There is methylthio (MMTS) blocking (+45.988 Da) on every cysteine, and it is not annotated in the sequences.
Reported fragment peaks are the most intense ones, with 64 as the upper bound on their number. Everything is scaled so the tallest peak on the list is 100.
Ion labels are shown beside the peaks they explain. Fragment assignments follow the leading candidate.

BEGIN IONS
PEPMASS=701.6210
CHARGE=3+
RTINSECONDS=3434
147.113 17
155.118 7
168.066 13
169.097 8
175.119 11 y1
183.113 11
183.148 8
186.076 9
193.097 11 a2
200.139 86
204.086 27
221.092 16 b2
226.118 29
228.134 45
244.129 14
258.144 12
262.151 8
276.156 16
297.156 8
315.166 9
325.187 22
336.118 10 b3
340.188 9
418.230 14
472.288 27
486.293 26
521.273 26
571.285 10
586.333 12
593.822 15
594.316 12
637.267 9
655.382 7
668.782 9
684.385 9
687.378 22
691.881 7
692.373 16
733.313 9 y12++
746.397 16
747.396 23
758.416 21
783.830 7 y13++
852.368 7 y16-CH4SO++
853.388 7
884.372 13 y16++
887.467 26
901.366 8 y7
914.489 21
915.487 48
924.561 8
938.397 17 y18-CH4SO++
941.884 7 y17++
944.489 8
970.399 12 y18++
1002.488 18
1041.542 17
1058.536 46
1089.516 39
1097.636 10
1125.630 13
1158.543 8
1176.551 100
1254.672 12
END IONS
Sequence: YGDGGSTFQSTTGHCVHM[Oxidation]R [probable]
Modified residues: oxidation on M18
Explained intensity: 11%
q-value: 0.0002
From protein: Heterogeneous nuclear ribonucleoprotein H (HNRNPH1, P31943)
Protein's organism: Homo sapiens
Precursor neutral mass: 2101.841 Da
Probable second peptide in the scan: NLSSDEATNPISR/2 at m/z 702.34, with b2 228.134, y2 262.151, b3 315.166, y4 472.288, y5 586.333, y6 687.378, y7 758.416, y9 1002.488, y10 1089.516, y11 1176.551

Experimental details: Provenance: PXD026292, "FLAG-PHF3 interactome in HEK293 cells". The sample was prepared from Homo sapiens. The study identifies PHF3 as a reader of the phosphorylated RNA polymerase II C-terminal domain and a regulator of transcription and mRNA stability. This dataset maps the PHF3 interactome: FLAG-tagged PHF3 was transiently expressed in HEK293T cells and immunoprecipitated with anti-FLAG beads, with empty-vector immunoprecipitations as controls, across several independent experiments. Sample details: strain: HEK293T; material: cells (anti-FLAG immunoprecipitate); time: 48 h after transfection. Enzymatic digestion was performed using trypsin. Data were collected with HCD fragmentation on Q Exactive.